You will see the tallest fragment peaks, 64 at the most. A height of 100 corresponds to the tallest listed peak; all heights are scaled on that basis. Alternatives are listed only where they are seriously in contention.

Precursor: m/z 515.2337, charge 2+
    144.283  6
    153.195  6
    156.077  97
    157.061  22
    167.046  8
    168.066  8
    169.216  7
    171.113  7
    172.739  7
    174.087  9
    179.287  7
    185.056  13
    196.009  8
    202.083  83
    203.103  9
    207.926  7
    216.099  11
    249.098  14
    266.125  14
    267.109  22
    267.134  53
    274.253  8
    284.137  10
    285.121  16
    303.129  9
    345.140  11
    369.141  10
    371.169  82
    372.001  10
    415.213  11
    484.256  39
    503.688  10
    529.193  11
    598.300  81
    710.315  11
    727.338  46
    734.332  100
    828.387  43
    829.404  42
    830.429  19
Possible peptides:
1. SNTENLSQH | 0.99
Modifications: none | Formula: C40H64N14O18 | Calculated monoisotopic mass: 1028.4523 Da | Mass error: +0.5 ppm | Bond coverage: 7 of 8 | Species: Homo sapiens | Measured neutral mass: 1028.453 Da | Peptide ends: one end was not made by the enzyme | Order taken from the database: S1-N2
Assigned peaks: y1 at 156.077; y2 at 284.137; y3 at 371.169; y4 at 484.256; y5 at 598.300; y6 at 727.338; y7 at 828.387; b2 at 202.083; b3 at 303.129; y2-H2O at 266.125; y2-NH3 at 267.109; y6-NH3 at 710.315; b2-NH3 at 185.056; b3-H2O at 285.121; b5-NH3 at 529.193; a2 at 174.087; int. NT at 216.099; int. NTE at 345.140

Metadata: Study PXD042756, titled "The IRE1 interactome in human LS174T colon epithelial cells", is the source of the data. Species of origin: Homo sapiens. Sample details: strain: LS174T; material: colon epithelial cell line. The digestion used trypsin. Acquisition was done on Q Exactive. Fragment peaks have been charge-reduced to 1+ wherever their charge could be determined.